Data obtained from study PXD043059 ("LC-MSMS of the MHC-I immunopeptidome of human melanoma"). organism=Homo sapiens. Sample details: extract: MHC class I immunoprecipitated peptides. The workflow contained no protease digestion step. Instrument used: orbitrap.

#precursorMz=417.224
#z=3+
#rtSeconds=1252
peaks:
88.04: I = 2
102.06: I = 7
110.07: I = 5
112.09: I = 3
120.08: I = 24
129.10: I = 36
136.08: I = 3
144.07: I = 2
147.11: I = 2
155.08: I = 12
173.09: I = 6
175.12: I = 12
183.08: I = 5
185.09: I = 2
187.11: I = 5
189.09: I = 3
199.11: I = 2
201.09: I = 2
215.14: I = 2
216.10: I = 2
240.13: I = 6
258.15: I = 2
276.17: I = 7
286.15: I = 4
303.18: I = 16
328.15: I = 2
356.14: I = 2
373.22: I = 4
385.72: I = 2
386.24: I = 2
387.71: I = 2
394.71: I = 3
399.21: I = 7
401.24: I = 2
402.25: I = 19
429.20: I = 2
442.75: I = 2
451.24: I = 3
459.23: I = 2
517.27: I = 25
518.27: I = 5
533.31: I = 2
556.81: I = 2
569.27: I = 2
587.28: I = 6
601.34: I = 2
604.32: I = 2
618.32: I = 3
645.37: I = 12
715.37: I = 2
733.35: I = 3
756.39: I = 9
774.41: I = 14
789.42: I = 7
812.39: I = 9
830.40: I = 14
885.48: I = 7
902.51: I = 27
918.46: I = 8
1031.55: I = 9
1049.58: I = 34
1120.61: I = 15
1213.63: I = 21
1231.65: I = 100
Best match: EAFKEKDVQR [very high]
Modifications: none
Monoisotopic mass: 1248.6463 Da
Intensity explained: 49%
Bonds covered: 9 of 9
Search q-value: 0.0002
From protein: Serine/threonine-protein kinase 17A (STK17A, Q9UEE5)
Location: 156-165
Protein's organism: Homo sapiens
Observed mass: 1248.650 Da
Order not shown by the fragments: none
Peak identities:
ion	m/z
imm. D	88.04
a1	102.06
imm. R-NH3	112.09
imm. F	120.08
a2	173.09
y1	175.12
b2-H2O	183.08
b2	201.09
KE-H2O internal	240.13
KE internal	258.15
FK internal	276.17
y2-NH3	286.15
y2	303.18
y6 2+	387.71
y3	402.25
y7-H2O 2+	442.75
y4	517.27
FKEK internal	533.31
b5-H2O	587.28
y5	645.37
b6-H2O	715.37
y6	774.41
b7-H2O	830.40
y7-NH3	885.48
y7	902.51
y8	1049.58
y9	1120.61